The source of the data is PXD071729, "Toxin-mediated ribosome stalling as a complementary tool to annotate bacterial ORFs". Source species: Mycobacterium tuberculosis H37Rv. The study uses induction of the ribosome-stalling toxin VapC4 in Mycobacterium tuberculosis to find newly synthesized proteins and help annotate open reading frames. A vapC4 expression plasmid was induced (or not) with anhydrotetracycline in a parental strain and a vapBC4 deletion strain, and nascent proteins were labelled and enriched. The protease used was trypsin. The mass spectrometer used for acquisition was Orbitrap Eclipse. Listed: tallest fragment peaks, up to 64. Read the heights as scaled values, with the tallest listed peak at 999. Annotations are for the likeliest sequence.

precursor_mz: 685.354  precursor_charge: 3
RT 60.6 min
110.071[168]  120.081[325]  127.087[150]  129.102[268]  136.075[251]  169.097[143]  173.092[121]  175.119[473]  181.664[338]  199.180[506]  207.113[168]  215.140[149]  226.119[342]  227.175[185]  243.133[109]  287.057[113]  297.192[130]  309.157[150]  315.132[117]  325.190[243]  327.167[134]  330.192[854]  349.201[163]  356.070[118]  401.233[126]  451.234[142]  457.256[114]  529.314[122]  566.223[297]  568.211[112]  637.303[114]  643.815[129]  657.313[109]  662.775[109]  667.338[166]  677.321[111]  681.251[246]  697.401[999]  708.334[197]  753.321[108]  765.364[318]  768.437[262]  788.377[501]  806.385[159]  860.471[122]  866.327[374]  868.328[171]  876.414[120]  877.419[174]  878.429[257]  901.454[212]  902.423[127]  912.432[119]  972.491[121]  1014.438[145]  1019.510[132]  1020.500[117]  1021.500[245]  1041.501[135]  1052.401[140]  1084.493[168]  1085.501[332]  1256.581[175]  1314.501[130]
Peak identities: 175.12 y1, 529.31 y5, 697.40 y7, 349.20 y7++, 768.44 y8, 788.38 b7, 901.45 b8, 451.23 b8++, 972.49 b9, 643.82 b12++, 1084.49 b10-NH3, 226.12 int. PAG, 315.13 int. QAD, 327.17 int. PAGT
Top candidate: RM(+15.99)QADGLIAENAAPAGTPVR (confidence 0.90)
Explained intensity: 28%
Cleavages seen: 7 of 19
Protein: Conserved protein (Rv0047c, P71704)
Protein positions: 45-64
Neutral mass: 2053.040 Da
Order not shown by the fragments: R1-L7, E10-A12, P14-A15, G16-V19